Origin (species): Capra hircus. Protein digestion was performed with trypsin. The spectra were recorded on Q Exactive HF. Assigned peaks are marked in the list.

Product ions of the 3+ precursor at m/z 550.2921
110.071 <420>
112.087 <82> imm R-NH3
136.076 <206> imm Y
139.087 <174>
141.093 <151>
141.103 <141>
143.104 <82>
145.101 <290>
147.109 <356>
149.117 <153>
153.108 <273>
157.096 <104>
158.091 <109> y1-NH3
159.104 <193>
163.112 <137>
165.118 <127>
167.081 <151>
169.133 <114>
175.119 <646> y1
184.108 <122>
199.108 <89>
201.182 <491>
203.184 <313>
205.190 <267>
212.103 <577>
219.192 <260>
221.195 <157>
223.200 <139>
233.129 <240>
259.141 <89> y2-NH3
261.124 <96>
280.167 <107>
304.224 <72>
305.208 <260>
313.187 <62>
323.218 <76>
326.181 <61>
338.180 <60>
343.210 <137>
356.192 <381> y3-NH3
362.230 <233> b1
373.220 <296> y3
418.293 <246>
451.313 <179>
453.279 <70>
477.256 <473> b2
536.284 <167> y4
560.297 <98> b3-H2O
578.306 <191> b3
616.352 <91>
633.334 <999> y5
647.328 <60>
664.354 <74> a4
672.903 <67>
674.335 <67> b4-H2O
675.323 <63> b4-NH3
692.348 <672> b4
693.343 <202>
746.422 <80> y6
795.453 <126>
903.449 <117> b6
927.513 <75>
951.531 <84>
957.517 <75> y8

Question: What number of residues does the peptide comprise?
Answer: Length: 12 residues.

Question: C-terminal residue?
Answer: Arginine (R)

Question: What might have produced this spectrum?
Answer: [iTRAQ8plex]-GDTNPNIPYPTR, very high, 99%

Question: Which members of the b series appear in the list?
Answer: b1, b2, b3, b4 and b6.

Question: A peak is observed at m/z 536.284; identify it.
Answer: m/z 536.284: y4, the last 4 residues (YPTR), charge 1+.

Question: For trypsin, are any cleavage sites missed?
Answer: None were missed.

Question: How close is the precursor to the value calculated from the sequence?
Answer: Error in ppm: +1.3 (calculated m/z 550.2914).